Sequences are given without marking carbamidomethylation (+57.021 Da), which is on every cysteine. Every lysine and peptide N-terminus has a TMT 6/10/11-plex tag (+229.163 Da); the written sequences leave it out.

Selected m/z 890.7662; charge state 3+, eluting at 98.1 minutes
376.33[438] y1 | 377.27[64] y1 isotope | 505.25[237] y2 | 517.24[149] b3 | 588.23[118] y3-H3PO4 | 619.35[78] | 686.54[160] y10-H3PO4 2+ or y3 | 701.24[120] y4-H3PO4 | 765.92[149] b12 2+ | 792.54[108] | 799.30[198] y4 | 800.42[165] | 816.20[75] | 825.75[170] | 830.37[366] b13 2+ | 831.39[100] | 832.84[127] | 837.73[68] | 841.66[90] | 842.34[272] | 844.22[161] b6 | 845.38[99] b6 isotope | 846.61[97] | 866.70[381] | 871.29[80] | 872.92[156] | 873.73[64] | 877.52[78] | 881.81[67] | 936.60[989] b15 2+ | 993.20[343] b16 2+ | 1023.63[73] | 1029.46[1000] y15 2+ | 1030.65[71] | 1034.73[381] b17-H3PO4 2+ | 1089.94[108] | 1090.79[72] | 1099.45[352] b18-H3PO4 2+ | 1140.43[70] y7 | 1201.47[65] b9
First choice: SEAPETPMEEEAELVLT[+79.9663]EK [firm]
Elemental formula: C106[13C]8H187N22[15N]2O44PS
Monoisotopic mass: 2669.2800 Da
Precursor mass error: -1.2 ppm
Bonds covered: 10 of 18
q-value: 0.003
Taxon: Homo sapiens
Measured neutral mass: 2669.277 Da

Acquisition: The sample material stems from Homo sapiens. Sample details: strain: HEK293T; material: cells; extract: phosphopeptide enrichment (Fe-NTA); fraction: 3. The protease used was trypsin. Spectra were acquired by CID fragmentation; the instrument was Orbitrap Fusion Lumos. Expect fragment mass errors of up to 0.5 m/z.